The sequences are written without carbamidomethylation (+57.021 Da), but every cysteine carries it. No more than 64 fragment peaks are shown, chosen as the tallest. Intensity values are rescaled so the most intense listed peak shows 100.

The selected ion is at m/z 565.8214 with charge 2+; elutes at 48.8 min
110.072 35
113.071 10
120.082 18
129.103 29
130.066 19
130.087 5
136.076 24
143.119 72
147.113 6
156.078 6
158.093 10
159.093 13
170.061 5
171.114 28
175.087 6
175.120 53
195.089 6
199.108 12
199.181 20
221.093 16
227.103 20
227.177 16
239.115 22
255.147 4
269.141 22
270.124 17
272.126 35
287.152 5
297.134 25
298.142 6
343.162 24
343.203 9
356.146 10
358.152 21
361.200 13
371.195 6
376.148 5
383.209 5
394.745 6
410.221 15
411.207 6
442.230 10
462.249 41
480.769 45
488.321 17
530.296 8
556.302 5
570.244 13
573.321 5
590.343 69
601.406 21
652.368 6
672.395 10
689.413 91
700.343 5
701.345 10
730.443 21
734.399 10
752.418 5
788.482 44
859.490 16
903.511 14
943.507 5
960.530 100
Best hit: AVGDVVKTWR
Confidence in the match: confident, 99%
Chemical formula: C51H83N15O14
Monoisotopic mass: 1129.6244 Da
Intensity explained: 55%
Cleavages seen: 8 of 9
Source protein: Fermitin family homolog 3 (FERMT3, Q86UX7)
Residues the ladder does not order: A1-V2
Marked peaks:
m/z 143.12: a2
m/z 158.09: y1-NH3
m/z 159.09: W immonium
m/z 171.11: b2
m/z 175.12: y1
m/z 272.13: internal-VGD
m/z 343.16: b4
m/z 361.20: y2
m/z 371.20: internal-VGDV
m/z 394.75: y6++
m/z 442.23: b5
m/z 462.25: y3
m/z 480.77: y8++
m/z 573.32: y4-NH3
m/z 590.34: y4
m/z 652.37: b7-NH3
m/z 689.41: y5
m/z 788.48: y6
m/z 903.51: y7
m/z 943.51: y8-NH3
m/z 960.53: y8

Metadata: Species of origin: Homo sapiens. Precursor fragmentation: HCD.